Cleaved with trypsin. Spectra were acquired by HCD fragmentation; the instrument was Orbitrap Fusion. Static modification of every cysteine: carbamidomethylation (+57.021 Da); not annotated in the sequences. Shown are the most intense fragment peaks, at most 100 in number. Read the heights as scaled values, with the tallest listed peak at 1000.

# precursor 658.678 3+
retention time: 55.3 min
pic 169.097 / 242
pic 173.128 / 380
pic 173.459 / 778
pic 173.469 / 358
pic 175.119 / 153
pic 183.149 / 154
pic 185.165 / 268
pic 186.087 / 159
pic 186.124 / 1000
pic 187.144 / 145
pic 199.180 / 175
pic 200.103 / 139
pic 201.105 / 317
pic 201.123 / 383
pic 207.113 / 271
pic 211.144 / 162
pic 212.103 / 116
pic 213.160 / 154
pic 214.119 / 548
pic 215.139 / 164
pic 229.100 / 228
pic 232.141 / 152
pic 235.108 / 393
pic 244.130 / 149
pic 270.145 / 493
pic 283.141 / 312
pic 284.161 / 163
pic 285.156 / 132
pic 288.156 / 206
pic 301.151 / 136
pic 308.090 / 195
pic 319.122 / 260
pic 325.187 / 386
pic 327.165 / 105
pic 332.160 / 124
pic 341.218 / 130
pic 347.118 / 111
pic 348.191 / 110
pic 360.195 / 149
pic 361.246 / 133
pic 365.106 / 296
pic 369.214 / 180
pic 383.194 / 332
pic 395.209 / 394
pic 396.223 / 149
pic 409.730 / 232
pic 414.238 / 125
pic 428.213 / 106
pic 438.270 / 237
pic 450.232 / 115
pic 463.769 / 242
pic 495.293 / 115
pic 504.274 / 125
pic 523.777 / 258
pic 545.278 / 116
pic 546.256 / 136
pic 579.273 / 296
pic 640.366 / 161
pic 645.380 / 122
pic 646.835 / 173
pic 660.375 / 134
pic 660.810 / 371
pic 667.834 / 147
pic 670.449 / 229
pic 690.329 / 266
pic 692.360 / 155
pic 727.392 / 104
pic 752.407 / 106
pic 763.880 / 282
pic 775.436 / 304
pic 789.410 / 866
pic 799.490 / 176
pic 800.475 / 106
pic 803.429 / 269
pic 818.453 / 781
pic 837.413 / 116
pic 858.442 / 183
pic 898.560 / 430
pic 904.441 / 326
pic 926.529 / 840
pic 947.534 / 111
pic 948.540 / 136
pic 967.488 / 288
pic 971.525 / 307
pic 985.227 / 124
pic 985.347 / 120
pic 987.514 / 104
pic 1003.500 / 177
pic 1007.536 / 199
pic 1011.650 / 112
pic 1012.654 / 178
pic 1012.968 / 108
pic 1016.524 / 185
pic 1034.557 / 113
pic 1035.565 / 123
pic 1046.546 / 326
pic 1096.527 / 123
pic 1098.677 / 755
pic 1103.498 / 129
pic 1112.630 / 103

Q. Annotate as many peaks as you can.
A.
y1 175.119
y4 450.232
y5 579.273
y6 692.360
y7 789.410
y7 2+ 395.209
y8 904.441
y9 1003.500
y12 2+ 667.834
b2 213.160
b6 640.366
b7 803.429
b9 971.525
a2 185.165
a7 775.436
prec 2+ 987.514

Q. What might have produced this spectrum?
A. IVEQGIYPAVDPLESTSR
How sure: 99%
Could also be: -

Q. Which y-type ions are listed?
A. y1, y4, y5, y6, y7, y8, y9 and y12.

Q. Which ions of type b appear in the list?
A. b2, b6, b7 and b9.

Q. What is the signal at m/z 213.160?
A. That's b2 at m/z 213.160, in other words the first 2 residues (IV), charge 1+.

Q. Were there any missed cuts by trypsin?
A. No missed cleavages.